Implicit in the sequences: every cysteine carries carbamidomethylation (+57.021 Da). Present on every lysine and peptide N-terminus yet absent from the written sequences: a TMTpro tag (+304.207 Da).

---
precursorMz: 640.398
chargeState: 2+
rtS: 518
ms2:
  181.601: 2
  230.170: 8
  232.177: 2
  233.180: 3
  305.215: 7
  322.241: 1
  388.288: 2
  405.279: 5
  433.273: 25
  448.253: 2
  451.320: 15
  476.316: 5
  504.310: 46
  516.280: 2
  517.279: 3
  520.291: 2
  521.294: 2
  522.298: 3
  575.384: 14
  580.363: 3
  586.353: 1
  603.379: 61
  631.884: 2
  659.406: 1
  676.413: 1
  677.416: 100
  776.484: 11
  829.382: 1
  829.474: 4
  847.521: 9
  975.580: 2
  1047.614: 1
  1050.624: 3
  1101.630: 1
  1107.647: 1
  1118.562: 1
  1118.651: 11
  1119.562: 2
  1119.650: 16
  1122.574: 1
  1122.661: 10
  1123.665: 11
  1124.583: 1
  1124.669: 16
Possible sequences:
* GGLAPEK (prob. 75%)
Precursor neutral mass: 1278.781 Da
Assignments: y1 (451.320), y2 (580.363), y3 (677.416), b4 (603.379), b6 (829.474), y3-H2O (659.406), a4 (575.384), parent-NH3(2+) (631.884), tag ion (305.215)

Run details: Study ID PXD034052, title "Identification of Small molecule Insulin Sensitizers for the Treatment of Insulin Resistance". The analysed material came from Mus musculus. The protease used was trypsin. The fragmentation method was HCD, and the measurements were made on Orbitrap Eclipse.